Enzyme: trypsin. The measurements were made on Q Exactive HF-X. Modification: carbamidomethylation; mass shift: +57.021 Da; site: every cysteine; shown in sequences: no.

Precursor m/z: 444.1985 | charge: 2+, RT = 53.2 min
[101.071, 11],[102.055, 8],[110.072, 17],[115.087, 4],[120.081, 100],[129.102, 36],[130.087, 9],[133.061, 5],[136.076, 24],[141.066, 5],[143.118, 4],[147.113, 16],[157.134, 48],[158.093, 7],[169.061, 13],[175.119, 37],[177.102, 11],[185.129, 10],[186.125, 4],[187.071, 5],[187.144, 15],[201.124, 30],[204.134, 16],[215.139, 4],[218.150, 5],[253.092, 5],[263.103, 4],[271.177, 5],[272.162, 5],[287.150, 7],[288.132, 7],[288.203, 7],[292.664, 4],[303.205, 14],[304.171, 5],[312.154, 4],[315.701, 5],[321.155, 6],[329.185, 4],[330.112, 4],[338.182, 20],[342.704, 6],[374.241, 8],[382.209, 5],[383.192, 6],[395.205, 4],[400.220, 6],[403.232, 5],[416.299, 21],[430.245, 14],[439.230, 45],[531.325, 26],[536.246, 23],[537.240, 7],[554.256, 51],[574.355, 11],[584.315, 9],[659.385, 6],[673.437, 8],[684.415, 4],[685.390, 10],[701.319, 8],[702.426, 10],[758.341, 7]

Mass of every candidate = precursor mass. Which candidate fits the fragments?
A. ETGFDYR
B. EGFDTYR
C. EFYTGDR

(B)
Count the b and y ions that match: 3 for A, 7 for B and 2 for C.

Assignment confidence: 99%
Explained peaks:
m/z 102.055: a1
m/z 120.081: Imm-F
m/z 136.076: Imm-Y
m/z 158.093: y1-NH3
m/z 169.061: b2-H2O
m/z 175.119: y1
m/z 187.071: b2
m/z 263.103: FD internal
m/z 321.155: y2-NH3
m/z 338.182: y2
m/z 439.230: y3
m/z 536.246: y4-H2O
m/z 554.256: y4
m/z 701.319: y5
m/z 758.341: y6